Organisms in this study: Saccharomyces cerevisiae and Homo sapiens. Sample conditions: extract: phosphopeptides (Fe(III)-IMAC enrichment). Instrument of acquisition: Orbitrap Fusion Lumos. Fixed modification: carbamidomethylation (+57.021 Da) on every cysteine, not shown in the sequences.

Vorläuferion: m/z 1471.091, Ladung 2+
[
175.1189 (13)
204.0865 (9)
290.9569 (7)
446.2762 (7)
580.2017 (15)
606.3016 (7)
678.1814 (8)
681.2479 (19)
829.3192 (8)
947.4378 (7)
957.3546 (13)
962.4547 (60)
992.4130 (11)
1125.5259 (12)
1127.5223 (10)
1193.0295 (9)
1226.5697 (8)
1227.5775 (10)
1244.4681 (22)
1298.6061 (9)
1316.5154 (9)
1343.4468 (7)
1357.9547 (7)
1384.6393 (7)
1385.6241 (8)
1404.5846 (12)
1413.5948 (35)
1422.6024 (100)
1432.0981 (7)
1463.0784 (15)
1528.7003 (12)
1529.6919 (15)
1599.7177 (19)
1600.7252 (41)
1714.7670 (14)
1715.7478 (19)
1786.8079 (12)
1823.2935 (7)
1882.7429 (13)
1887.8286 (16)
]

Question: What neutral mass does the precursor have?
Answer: 2940.167 Da. Working: subtract the proton mass 1.00728 from the m/z, then multiply by 2.

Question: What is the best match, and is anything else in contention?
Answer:
1) S[+79.9663]DEEHTFETADAGSSATYPMQCSALR (95%)

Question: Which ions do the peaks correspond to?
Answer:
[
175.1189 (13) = y1
204.0865 (9) = none
290.9569 (7) = none
446.2762 (7) = y4
580.2017 (15) = b5-H3PO4
606.3016 (7) = y5
678.1814 (8) = b5
681.2479 (19) = b6-H3PO4
829.3192 (8) = none
947.4378 (7) = none
957.3546 (13) = b8-H3PO4
962.4547 (60) = y8
992.4130 (11) = none
1125.5259 (12) = y9
1127.5223 (10) = none
1193.0295 (9) = none
1226.5697 (8) = y10
1227.5775 (10) = y10 13C
1244.4681 (22) = b11-H3PO4
1298.6061 (9) = none
1316.5154 (9) = none
1343.4468 (7) = none
1357.9547 (7) = none
1384.6393 (7) = y12
1385.6241 (8) = y12 13C
1404.5846 (12) = none
1413.5948 (35) = none
1422.6024 (100) = none
1432.0981 (7) = none
1463.0784 (15) = none
1528.7003 (12) = y14
1529.6919 (15) = y14 13C
1599.7177 (19) = y15
1600.7252 (41) = none
1714.7670 (14) = y16
1715.7478 (19) = y16 13C
1786.8079 (12) = none
1823.2935 (7) = none
1882.7429 (13) = none
1887.8286 (16) = none
]

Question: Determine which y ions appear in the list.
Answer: y1, y4, y5, y8, y9, y10, y12, y14, y15 and y16.

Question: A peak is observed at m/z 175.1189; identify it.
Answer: The annotation at m/z 175.1189 is y1, which stands for the last residue (R), charge 1+.

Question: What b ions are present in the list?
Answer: b5.